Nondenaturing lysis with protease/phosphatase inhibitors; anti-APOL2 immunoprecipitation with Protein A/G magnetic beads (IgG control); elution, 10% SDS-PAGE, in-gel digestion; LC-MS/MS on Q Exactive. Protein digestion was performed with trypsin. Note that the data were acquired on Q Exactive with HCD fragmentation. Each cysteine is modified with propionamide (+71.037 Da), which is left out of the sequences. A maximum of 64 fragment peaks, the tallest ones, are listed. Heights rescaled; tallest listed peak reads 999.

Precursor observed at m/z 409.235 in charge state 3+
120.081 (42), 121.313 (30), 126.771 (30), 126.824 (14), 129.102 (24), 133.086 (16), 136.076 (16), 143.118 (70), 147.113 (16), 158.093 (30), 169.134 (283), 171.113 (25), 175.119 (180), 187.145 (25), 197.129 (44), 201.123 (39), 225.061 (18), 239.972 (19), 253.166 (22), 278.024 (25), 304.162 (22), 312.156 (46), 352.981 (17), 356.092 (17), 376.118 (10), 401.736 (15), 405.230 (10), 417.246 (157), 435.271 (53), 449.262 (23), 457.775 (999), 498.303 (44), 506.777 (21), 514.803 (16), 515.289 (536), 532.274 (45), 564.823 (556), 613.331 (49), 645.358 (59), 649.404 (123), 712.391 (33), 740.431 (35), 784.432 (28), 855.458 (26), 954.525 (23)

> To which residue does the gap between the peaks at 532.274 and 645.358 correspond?
The separation is 113.084, consistent with leucine or isoleucine (L/I) at residue mass 113.084.

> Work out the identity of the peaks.
mz,ion
175.119,y1 +R
304.162,y2 +E
417.246,y3 +I
532.274,y4 +D
645.358,y5 +L
457.775,y7++ +LR
515.289,y8++ +D
564.823,y9++ +V
197.129,b2 +PV
312.156,b3 +D
405.230,b7++
158.093,y1-NH3
784.432,y6-NH3
449.262,y7-NH3++
506.777,y8-NH3++
169.134,a2
498.303,int(DLRL)

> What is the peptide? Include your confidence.
PVDLRLDIER
How sure: very high, 99%
Lower-ranked matches: nothing close

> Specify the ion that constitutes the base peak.
m/z 457.775 is identified as y7++, representing the last 7 residues (LRLDIER), charge 2+.